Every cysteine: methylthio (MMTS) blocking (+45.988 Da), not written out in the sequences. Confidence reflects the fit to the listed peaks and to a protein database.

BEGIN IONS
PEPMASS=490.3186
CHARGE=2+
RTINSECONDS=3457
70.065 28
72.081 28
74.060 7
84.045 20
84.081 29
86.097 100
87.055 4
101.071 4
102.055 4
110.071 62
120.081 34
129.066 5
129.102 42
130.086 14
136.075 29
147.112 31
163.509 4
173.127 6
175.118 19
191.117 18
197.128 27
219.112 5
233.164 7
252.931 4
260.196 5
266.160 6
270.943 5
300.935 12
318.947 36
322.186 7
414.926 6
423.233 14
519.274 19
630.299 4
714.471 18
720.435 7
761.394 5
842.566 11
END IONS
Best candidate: HKVIELLK (probable)
Calculated mass: 978.6226 Da
Matched intensity: 55%
Species: Saccharomyces cerevisiae
Explained peaks:
mz,ion
72.081,immonium V
84.045,immonium E-18
84.081,immonium K-17
86.097,immonium L/I
102.055,immonium E
110.071,immonium H
129.102,y(1)-18
130.086,y(1)-17
147.112,y(1)
260.196,y(2)
266.160,b(2)
714.471,y(6)
720.435,b(6)
842.566,y(7)

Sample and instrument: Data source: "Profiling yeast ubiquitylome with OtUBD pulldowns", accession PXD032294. Taxonomy: Saccharomyces cerevisiae. The sample: material: whole cell lysate, affinity pulldown eluate; medium: YPD; time: mid-exponential phase. Peptides were generated by digestion with trypsin. Measurements were performed with Q Exactive as the instrument.